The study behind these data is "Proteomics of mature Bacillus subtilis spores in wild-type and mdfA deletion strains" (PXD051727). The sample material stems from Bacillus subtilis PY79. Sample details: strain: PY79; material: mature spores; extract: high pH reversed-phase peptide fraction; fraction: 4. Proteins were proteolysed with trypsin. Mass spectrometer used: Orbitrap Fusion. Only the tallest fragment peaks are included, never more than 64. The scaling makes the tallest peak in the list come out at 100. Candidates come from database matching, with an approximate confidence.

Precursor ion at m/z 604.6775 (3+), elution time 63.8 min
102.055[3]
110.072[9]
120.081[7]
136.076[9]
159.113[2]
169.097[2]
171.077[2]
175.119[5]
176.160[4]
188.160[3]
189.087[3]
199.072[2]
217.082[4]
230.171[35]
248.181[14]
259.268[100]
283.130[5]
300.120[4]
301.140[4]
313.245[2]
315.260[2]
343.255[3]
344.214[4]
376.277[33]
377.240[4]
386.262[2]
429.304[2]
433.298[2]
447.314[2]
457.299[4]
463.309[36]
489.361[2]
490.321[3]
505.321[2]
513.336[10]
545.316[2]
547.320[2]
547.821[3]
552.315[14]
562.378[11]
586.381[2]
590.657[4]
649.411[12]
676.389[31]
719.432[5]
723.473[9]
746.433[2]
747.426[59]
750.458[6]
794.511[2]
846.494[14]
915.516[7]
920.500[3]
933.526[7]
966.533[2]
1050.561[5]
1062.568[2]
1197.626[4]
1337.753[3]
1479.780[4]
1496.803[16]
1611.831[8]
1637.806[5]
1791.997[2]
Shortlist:
* [+229.1629]-FIDAAVSETSVSK[+229.1629], 99%
Chemical formula: C75[13C]8H136N16[15N]2O26; Error: +1.3 ppm; Share of listed intensity explained: 50%; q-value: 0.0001; Source protein: ComE operon protein 4 (comER, P39696); Location: 183-195; Measured neutral mass: 1811.011 Da; Order taken from the database: D3-A4
Annotated peaks:
102.055[3] imm(E)
110.072[9] n/a
120.081[7] imm(F)
136.076[9] n/a
159.113[2] n/a
169.097[2] n/a
171.077[2] internal-TS-H2O
175.119[5] n/a
176.160[4] n/a
188.160[3] n/a
189.087[3] internal-TS
199.072[2] internal-SE-H2O
217.082[4] internal-SE
230.171[35] tag ion
248.181[14] n/a
259.268[100] n/a
283.130[5] n/a
300.120[4] n/a
301.140[4] n/a
313.245[2] n/a
315.260[2] n/a
343.255[3] n/a
344.214[4] n/a
376.277[33] y1
377.240[4] b1
386.262[2] n/a
429.304[2] n/a
433.298[2] n/a
447.314[2] n/a
457.299[4] n/a
463.309[36] y2
489.361[2] n/a
490.321[3] b2
505.321[2] n/a
513.336[10] n/a
545.316[2] n/a
547.320[2] n/a
547.821[3] n/a
552.315[14] n/a
562.378[11] y3
586.381[2] n/a
590.657[4] n/a
649.411[12] y4
676.389[31] b4
719.432[5] a5
723.473[9] n/a
746.433[2] n/a
747.426[59] b5
750.458[6] y5
794.511[2] n/a
846.494[14] b6
915.516[7] b7-H2O
920.500[3] n/a
933.526[7] b7
966.533[2] y7
1050.561[5] n/a
1062.568[2] b8
1197.626[4] n/a
1337.753[3] n/a
1479.780[4] n/a
1496.803[16] n/a
1611.831[8] n/a
1637.806[5] n/a
1791.997[2] n/a